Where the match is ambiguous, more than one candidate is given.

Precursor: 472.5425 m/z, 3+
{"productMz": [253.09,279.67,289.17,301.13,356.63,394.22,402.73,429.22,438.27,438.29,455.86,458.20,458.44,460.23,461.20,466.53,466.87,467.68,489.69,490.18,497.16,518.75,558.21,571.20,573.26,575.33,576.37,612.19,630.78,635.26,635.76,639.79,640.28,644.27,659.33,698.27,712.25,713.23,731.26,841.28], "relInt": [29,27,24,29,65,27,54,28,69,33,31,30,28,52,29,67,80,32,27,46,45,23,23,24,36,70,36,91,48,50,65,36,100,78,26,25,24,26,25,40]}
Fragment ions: y3 +YKK = 438.27, y4 +H = 575.33, y6²⁺ +TQ = 402.73, y7²⁺ +D = 460.23, y10²⁺ +DED = 639.79, b2 +HD = 253.09, b4 +ED = 497.16, b5 +D = 612.19, b6 +T = 713.23, b7 +Q = 841.28, b9²⁺ +HY = 571.20, b10²⁺ +K = 635.26, y9-H2O²⁺ = 573.26, y10-H2O²⁺ = 630.78, parent-H2O³⁺ = 466.53, parent-NH3³⁺ = 466.87, int(HY) = 301.13, int(HYK) = 429.22, b10²⁺ 13C = 635.76
Sequences that fit:
1. HDEDDTQHYKK (near certain)
Modifications: none; Bond coverage: 9 of 10; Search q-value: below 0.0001; Order not shown by the fragments: E3-D4

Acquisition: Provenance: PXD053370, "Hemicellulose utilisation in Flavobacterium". The sample was taken from Flavobacterium sp. F52. Sample conditions: strain: DSM2064 (UW101); material: whole cells; medium: minimal A medium with xyloglucan. Proteolysis was carried out with trypsin. The instrument used was Orbitrap Fusion.